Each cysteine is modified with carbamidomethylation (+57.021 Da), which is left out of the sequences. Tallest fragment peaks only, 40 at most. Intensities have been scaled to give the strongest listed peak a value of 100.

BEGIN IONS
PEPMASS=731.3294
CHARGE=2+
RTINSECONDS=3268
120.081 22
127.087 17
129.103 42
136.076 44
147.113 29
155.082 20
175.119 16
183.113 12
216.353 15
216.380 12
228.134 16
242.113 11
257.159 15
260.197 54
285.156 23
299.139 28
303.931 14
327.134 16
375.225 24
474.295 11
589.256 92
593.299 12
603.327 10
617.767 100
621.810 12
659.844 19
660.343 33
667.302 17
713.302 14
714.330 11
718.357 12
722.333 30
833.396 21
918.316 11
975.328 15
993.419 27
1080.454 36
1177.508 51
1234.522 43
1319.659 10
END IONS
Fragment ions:
y_1 147.113
y_2 260.197
y_3 375.225
y_4 474.295
y_6 718.357
y_7 833.396
y_8 993.419
y_9 1080.454
y_10 1177.508
y_10 2+ 589.256
y_11 1234.522
y_11 2+ 617.767
y_12 2+ 667.302
b_3 228.134
b_4 285.156
y_1-H2O 129.103
a_4 257.159
prec-H2O 2+ 722.333
int GP-CO 127.087
int GP 155.082
int GPS 242.113
Ranked matches:
* AGVGPSCDDEVDLK (0.99)
Calculated monoisotopic mass: 1460.6453 Da; Precursor mass error: -0.7 ppm; Explained intensity: 68%; Cleavages seen: 11 of 13; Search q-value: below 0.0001; Organism: Mus musculus; Neutral mass: 1460.644 Da

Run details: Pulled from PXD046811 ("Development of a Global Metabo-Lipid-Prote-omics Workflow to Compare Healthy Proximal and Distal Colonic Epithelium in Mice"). The biological source of the sample is Mus musculus. Sample conditions: genotype: wild type; health: healthy. Proteolytic enzyme: trypsin. The measurements used Q Exactive HF-X as the mass spectrometer and HCD for fragmentation.